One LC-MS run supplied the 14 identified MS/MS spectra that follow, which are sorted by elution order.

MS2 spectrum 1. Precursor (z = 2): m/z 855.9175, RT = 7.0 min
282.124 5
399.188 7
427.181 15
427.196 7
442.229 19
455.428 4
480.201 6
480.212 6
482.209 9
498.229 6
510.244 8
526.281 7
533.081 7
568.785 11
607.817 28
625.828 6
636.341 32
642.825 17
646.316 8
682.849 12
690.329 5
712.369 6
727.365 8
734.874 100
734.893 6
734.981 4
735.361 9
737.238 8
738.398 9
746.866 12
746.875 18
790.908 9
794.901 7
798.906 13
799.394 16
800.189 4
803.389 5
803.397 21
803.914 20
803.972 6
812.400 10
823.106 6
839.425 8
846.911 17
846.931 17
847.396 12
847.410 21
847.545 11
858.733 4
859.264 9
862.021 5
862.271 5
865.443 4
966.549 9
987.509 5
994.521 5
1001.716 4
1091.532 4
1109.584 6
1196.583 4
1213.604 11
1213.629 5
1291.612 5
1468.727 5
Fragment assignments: y9 (987.51) | y11 (1213.63) | y12²⁺ (642.83) | y14 (1468.73) | y14²⁺ (734.87) | y15²⁺ (799.39) | b4 (427.18) | b5 (498.23) | b12 (1291.61) | b12²⁺ (646.32) | b15²⁺ (803.40) | y8-NH3²⁺ (442.23) | y11-NH3 (1196.58) | b5-H2O (480.21) | a4 (399.19) | p-H2O²⁺ (846.91) | p-NH3²⁺ (847.41)
Candidate peptides:
1) [Acetyl]-AEPSAPESKHKSSLNS (prob. 90%)
PTMs: acetylation on the N-terminus | Mass error: -0.9 ppm | Share of listed intensity explained: 40% | Protein match: Dolichyl-diphosphooligosaccharide--protein glycosyltransferase subunit STT3B (Stt3b, Q3TDQ1) | Taxon: Mus musculus | Neutral mass: 1709.820 Da

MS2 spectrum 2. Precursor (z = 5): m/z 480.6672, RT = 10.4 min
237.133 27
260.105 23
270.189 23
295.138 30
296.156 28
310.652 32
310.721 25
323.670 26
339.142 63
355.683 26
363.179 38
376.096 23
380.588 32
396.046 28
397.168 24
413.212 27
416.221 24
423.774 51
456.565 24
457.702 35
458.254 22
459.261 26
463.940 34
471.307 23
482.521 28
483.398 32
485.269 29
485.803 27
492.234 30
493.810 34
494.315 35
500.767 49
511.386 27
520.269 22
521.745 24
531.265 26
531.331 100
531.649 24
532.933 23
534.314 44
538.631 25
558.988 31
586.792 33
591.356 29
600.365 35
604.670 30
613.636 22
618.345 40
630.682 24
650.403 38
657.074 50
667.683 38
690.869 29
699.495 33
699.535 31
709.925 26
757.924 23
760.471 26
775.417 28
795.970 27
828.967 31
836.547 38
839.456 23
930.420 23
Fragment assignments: y6 (699.50) | y7 (836.55) | y9²⁺ (531.33) | y13²⁺ (795.97) | b2 (237.13) | b20³⁺ (775.42) | y10-NH3²⁺ (591.36)
Candidate peptides:
1) VHSNVSGQKYTHPQHIRKLLG (prob. 90%)
PTMs: none | Mass error: +0.6 ppm | Share of listed intensity explained: 14% | Protein match: Malonyl-CoA-acyl carrier protein transacylase, mitochondrial (Mcat, Q8R3F5) | Taxon: Mus musculus | Neutral mass: 2398.300 Da

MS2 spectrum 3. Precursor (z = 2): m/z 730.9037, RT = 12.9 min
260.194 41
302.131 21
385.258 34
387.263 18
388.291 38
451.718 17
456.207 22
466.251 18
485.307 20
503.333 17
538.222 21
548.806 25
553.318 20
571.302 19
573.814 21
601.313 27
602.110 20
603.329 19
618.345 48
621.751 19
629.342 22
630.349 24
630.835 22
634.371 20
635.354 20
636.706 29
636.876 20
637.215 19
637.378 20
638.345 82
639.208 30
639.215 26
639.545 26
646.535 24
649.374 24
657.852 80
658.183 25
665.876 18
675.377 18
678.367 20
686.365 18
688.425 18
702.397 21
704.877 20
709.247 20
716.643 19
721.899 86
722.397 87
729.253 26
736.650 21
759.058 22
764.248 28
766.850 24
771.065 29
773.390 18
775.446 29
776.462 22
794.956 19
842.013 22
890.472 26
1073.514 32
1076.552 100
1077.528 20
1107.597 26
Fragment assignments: y2 (260.19) | y3 (388.29) | y5 (688.43) | y6 (775.45) | y7 (890.47) | y8 (1076.55) | y10²⁺ (638.35) | y11²⁺ (702.40) | b4 (385.26) | b6 (686.37) | b7 (773.39) | b9 (1073.51) | b10²⁺ (601.31) | b11²⁺ (657.85) | y4-NH3 (485.31) | y10-H2O²⁺ (629.34) | b5-H2O (553.32) | p-H2O²⁺ (721.90) | p-NH3²⁺ (722.40)
Candidate peptides:
1) GKAKWDSWNKLK (prob. 99%)
PTMs: none | Mass error: -0.5 ppm | Share of listed intensity explained: 44% | Protein match: Acyl-CoA-binding protein (Dbi, P31786) | Taxon: Mus musculus | Neutral mass: 1459.793 Da

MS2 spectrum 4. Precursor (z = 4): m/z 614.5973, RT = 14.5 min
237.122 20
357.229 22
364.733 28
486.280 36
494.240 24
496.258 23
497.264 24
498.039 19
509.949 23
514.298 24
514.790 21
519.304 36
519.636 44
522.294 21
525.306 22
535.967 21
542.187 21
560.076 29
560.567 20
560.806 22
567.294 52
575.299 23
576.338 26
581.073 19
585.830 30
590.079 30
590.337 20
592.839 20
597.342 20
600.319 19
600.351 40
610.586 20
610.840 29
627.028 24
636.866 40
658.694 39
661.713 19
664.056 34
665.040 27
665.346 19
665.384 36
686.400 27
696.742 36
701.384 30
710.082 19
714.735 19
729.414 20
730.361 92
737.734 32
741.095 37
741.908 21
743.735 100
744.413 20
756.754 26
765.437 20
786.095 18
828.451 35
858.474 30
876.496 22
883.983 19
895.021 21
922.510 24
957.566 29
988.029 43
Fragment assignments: y2 (237.12) | y4 (496.26) | y5 (567.29) | y6 (730.36) | y9²⁺ (514.79) | y20³⁺ (786.10) | b5 (600.35) | b6²⁺ (364.73) | b10²⁺ (585.83) | b13³⁺ (519.30) | b18³⁺ (696.74) | int YAKM (494.24) | b13³⁺ M+1 (519.64)
Candidate peptides:
1) VKQMIKAQKDKEKAVYAKMFA (prob. 99%)
PTMs: none | Mass error: +4.5 ppm | Share of listed intensity explained: 25% | Protein match: Peptidyl-prolyl cis-trans isomerase D (Ppid, Q9CR16) | Taxon: Mus musculus | Neutral mass: 2454.360 Da

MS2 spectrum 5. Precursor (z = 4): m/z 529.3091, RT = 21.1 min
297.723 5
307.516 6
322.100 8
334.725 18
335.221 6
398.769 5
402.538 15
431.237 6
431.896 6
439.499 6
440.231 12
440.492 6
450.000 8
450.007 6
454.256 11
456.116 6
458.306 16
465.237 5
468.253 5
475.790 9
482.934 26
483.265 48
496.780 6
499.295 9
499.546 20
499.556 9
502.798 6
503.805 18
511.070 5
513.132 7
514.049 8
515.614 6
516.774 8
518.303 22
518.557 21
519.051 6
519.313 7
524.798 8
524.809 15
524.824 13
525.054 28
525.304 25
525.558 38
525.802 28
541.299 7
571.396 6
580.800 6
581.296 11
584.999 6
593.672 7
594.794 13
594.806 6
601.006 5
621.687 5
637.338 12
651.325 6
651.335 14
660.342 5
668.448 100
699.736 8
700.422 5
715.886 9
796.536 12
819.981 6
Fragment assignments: y4 (458.31) | y5 (571.40) | y6 (668.45) | y6²⁺ (334.73) | y7 (796.54) | y7²⁺ (398.77) | y14²⁺ (819.98) | b9³⁺ (402.54) | b10³⁺ (440.23) | b11³⁺ (482.93) | b9-NH3²⁺ (594.79) | b10-NH3²⁺ (651.34) | p-H2O⁴⁺ (524.81) | p-NH3⁴⁺ (525.05) | p-NH3⁴⁺ M+1 (525.30) | p-NH3⁴⁺ M+2 (525.56)
Candidate peptides:
1) YRRTVDREELKPIRLLG (prob. 90%)
PTMs: none | Mass error: -2.2 ppm | Share of listed intensity explained: 44% | Protein match: Carnitine O-palmitoyltransferase 1, liver isoform (Cpt1a, P97742) | Taxon: Mus musculus | Neutral mass: 2113.207 Da

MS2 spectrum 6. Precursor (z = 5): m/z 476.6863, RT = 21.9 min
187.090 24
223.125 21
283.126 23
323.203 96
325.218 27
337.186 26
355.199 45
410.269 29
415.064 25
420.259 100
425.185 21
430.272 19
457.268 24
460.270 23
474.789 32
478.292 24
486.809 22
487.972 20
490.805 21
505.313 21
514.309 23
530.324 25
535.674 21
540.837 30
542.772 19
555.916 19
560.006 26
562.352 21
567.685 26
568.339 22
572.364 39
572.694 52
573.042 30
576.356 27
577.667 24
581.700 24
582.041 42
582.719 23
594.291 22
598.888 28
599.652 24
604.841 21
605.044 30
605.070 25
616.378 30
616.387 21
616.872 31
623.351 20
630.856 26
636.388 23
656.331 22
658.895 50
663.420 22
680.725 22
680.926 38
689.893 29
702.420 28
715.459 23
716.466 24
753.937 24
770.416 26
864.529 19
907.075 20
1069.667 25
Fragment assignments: y2 (283.13) | y5 (623.35) | y6 (770.42) | y12²⁺ (689.89) | y12³⁺ (460.27) | y13²⁺ (753.94) | y15³⁺ (568.34) | b3 (355.20) | b3-H2O (337.19) | b10-H2O²⁺ (540.84)
Candidate peptides:
1) [Acetyl]-SKPPPKPVKPGQVKVFRALYT (prob. 90%)
PTMs: acetylation on the N-terminus | Mass error: +4.7 ppm | Share of listed intensity explained: 15% | Protein match: Osteoclast-stimulating factor 1 (Ostf1, Q62422) | Taxon: Mus musculus | Neutral mass: 2378.395 Da

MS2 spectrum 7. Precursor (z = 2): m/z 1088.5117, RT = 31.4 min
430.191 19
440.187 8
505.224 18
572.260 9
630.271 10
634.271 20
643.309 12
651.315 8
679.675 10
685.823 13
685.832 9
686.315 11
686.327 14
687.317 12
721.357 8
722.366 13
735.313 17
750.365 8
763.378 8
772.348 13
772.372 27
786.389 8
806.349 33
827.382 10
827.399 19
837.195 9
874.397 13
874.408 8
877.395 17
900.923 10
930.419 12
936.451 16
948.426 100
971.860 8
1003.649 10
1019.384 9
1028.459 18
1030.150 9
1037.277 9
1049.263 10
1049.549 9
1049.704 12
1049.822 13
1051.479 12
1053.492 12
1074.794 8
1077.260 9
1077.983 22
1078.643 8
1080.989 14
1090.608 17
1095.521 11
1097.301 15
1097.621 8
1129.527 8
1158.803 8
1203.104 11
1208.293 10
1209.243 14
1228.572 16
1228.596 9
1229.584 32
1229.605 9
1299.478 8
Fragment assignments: y6 (505.22) | y7 (634.27) | y8 (735.31) | y9 (806.35) | y10 (877.40) | y11 (948.43) | b6 (686.32) | b10 (1028.46) | b11 (1129.53) | b12 (1228.57) | b14²⁺ (685.83) | b15²⁺ (721.36) | y11-H2O (930.42) | b17-H2O²⁺ (827.38)
Candidate peptides:
1) [Acetyl]-SAEREAAEAATVAAATEAGAETG (prob. 90%)
PTMs: acetylation on the N-terminus | Mass error: +7.4 ppm | Share of listed intensity explained: 33% | Protein match: Synaptic vesicle membrane protein VAT-1 homolog (Vat1, Q62465) | Taxon: Mus musculus | Neutral mass: 2175.009 Da

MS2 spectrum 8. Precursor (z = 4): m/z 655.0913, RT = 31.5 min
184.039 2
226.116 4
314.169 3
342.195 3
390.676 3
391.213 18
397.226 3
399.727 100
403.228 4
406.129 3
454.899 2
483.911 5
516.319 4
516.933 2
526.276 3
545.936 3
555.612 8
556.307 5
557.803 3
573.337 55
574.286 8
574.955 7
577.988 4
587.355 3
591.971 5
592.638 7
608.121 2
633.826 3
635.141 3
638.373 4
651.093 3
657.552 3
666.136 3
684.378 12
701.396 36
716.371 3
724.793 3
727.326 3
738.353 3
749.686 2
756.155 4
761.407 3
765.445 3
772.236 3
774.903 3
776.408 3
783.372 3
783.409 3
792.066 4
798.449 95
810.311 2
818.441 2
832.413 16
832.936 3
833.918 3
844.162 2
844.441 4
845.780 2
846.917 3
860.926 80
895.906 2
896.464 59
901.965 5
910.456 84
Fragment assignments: y3 (403.23) | y4 (516.32) | y5 (573.34) | y6 (701.40) | y7 (798.45) | y7²⁺ (399.73) | b12³⁺ (454.90) | b13³⁺ (483.91) | b14²⁺ (774.90) | b14³⁺ (516.93) | b15²⁺ (832.41) | b16²⁺ (860.93) | b16³⁺ (574.29) | b17²⁺ (910.46) | y5-NH3 (556.31) | y6-NH3 (684.38) | y6-H2O²⁺ (342.20) | y7-NH3²⁺ (391.21) | y10-H2O²⁺ (526.28) | b13-H2O²⁺ (716.37)
Candidate peptides:
1) SPFNGVRDRAYVSVDGVPQGILDR (prob. 90%)
PTMs: none | Mass error: -1.8 ppm | Share of listed intensity explained: 73% | Neutral mass: 2616.336 Da

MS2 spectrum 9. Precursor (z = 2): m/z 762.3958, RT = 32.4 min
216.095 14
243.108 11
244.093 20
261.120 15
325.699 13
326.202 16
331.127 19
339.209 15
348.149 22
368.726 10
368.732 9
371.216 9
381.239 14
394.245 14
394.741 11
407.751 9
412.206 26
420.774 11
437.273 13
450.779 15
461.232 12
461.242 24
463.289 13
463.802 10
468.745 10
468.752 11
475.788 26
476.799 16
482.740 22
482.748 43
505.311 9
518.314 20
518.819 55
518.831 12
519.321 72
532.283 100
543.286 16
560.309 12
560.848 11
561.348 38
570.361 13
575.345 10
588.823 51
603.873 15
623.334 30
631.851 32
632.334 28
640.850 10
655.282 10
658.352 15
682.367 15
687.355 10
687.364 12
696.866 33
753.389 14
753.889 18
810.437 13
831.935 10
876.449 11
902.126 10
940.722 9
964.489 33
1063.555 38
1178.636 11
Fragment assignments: y2 (261.12) | y3 (348.15) | y4 (461.23) | y5 (560.31) | b5 (655.28) | b8 (964.49) | b8²⁺ (482.75) | b9 (1063.56) | b9²⁺ (532.28) | b10²⁺ (588.82) | b11²⁺ (632.33) | y2-H2O (243.11) | y2-NH3 (244.09) | y3-NH3 (331.13) | y5-NH3 (543.29) | b11-H2O²⁺ (623.33) | b12-H2O²⁺ (687.36) | p-H2O²⁺ (753.39) | p-NH3²⁺ (753.89)
Candidate peptides:
1) [Acetyl]-MMGHRPVLVLSQN (prob. 90%)
PTMs: acetylation on the N-terminus | Mass error: +1.4 ppm | Share of listed intensity explained: 40% | Neutral mass: 1522.777 Da

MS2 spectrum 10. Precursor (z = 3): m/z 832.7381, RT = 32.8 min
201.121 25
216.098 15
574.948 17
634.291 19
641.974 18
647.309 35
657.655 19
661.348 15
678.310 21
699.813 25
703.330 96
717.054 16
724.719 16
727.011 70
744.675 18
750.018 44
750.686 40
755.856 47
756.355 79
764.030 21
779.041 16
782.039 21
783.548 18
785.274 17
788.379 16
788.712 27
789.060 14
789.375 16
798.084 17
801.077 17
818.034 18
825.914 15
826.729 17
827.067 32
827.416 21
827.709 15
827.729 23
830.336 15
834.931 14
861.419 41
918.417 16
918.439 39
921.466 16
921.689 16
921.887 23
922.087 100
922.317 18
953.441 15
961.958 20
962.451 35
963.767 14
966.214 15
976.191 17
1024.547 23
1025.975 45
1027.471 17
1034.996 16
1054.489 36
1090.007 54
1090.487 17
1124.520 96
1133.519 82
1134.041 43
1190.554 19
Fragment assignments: y7 (661.35) | b14²⁺ (755.86) | b17²⁺ (918.44) | b18²⁺ (961.96) | b19²⁺ (1025.98) | b20²⁺ (1054.49) | b21²⁺ (1090.01) | b22²⁺ (1133.52) | b9-H2O (953.44) | b22-H2O²⁺ (1124.52) | p-H2O³⁺ (826.73) | p-NH3³⁺ (827.07) | int GAS (216.10) | b14²⁺ M+1 (756.36) | b18²⁺ M+1 (962.45)
Candidate peptides:
1) GVEPRTEDSSAHMLPLDSQGASLV (prob. 90%)
PTMs: none | Mass error: -1.5 ppm | Share of listed intensity explained: 34% | Protein match: Protein phosphatase 1 regulatory subunit 1A (Ppp1r1a, Q9ERT9) | Taxon: Mus musculus | Neutral mass: 2495.192 Da

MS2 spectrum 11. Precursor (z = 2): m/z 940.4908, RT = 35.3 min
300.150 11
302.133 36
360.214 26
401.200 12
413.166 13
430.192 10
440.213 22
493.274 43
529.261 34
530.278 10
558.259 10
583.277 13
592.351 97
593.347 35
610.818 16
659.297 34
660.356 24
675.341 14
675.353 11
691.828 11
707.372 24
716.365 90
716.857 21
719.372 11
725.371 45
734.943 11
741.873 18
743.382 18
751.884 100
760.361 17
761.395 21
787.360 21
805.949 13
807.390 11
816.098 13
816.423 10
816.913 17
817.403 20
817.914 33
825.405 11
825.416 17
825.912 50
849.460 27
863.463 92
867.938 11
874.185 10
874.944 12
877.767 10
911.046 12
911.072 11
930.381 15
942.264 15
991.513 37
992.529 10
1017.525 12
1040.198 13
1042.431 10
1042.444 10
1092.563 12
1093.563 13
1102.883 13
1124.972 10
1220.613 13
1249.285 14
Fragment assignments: y3 (360.21) | y6 (660.36) | y9 (1017.53) | b5 (493.27) | b6 (592.35) | b7 (707.37) | b9 (863.46) | b10 (991.51) | b11 (1092.56) | b12 (1220.61) | int TAE (302.13) | int TAEV (401.20) | int QTAE (430.19) | int PQVD (440.21) | b11 M+1 (1093.56)
Candidate peptides:
1) GPLPQVDGVQTQQTAEVI (prob. 90%)
PTMs: none | Mass error: -0.9 ppm | Share of listed intensity explained: 33% | Protein match: Ensconsin (Map7, O88735) | Taxon: Mus musculus | Neutral mass: 1878.967 Da

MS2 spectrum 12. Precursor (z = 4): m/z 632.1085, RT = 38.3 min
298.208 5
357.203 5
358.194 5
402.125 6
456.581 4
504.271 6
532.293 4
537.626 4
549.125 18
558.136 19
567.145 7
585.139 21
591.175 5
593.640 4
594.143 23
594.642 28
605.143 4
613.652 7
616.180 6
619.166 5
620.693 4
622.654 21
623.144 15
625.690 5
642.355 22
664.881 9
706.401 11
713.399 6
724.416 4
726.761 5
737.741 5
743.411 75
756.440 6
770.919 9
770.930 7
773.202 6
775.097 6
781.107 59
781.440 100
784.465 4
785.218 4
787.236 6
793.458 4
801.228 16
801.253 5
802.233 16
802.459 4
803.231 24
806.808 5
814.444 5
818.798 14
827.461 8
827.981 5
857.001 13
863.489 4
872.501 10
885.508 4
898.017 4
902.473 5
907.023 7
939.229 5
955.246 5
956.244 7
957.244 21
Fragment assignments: y3 (358.19) | y5 (642.36) | y6 (713.40) | y6²⁺ (357.20) | y7 (814.44) | y12²⁺ (706.40) | y13²⁺ (770.93) | y14²⁺ (827.46) | y19³⁺ (743.41) | y20³⁺ (781.11) | y21³⁺ (818.80) | b3 (298.21) | b8 (872.50) | b13²⁺ (756.44) | b16²⁺ (907.02) | b21³⁺ (793.46) | b16-H2O²⁺ (898.02) | y20³⁺ M+1 (781.44)
Candidate peptides:
1) ALLPRYSALEQRILSTAQRPLE (prob. 99%)
PTMs: none | Mass error: -3.0 ppm | Share of listed intensity explained: 46% | Protein match: Xylulose kinase (Xylb, Q3TNA1) | Taxon: Mus musculus | Neutral mass: 2524.405 Da

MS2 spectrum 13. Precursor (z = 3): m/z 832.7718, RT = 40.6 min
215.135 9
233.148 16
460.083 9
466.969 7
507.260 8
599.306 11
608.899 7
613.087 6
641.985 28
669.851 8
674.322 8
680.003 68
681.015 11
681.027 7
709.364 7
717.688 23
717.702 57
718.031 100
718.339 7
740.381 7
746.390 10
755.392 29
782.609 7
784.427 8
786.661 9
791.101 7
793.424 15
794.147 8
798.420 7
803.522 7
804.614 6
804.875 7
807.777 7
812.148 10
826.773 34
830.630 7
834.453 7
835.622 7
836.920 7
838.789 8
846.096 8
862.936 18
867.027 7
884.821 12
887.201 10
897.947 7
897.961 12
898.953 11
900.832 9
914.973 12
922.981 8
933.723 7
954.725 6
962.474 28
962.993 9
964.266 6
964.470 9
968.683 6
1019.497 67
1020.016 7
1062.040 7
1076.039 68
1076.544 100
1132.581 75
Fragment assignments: y2 (233.15) | b7²⁺ (507.26) | b15²⁺ (897.96) | b16²⁺ (962.47) | b17²⁺ (1019.50) | b18²⁺ (1076.04) | b19²⁺ (1132.58) | y2-H2O (215.14) | p-H2O³⁺ (826.77) | b18²⁺ M+1 (1076.54)
Candidate peptides:
1) [Acetyl]-TSRRWFHPNITGVEAENLLLT (prob. 90%)
PTMs: acetylation on the N-terminus | Mass error: +0.6 ppm | Share of listed intensity explained: 37% | Protein match: Tyrosine-protein phosphatase non-receptor type 11 (Ptpn11, P35235) | Taxon: Mus musculus | Neutral mass: 2495.294 Da

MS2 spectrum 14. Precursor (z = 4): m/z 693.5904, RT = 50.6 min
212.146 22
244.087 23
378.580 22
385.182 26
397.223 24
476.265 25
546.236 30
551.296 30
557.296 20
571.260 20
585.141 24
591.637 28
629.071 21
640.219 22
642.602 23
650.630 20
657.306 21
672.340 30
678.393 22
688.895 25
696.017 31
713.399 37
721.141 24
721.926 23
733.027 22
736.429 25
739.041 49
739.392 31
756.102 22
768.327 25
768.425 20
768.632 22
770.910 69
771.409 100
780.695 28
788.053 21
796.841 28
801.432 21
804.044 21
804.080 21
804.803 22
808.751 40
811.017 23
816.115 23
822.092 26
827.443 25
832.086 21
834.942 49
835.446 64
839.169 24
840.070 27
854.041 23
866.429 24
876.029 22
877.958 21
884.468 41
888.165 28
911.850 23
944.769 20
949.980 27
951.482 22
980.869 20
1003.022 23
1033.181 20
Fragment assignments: y3 (385.18) | y4 (571.26) | y12²⁺ (713.40) | y13²⁺ (770.91) | y14²⁺ (834.94) | y15²⁺ (884.47) | y16²⁺ (949.98) | y20³⁺ (808.75) | y13²⁺ M+1 (771.41) | y14²⁺ M+1 (835.45)
Candidate peptides:
1) EMSPLWEMVQDGIDLKSIKWTQH (prob. 90%)
PTMs: none | Mass error: -4.8 ppm | Share of listed intensity explained: 27% | Protein match: Cysteine desulfurase (Nfs1, Q9Z1J3) | Taxon: Mus musculus | Neutral mass: 2770.332 Da

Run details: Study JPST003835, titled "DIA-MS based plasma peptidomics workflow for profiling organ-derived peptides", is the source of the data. The analysed material came from Mus musculus. Sample conditions: material: kidney; extract: endogenous peptide extract. Keep in mind that nobody digested this sample with a protease before measuring it. The data come from timsTOF HT.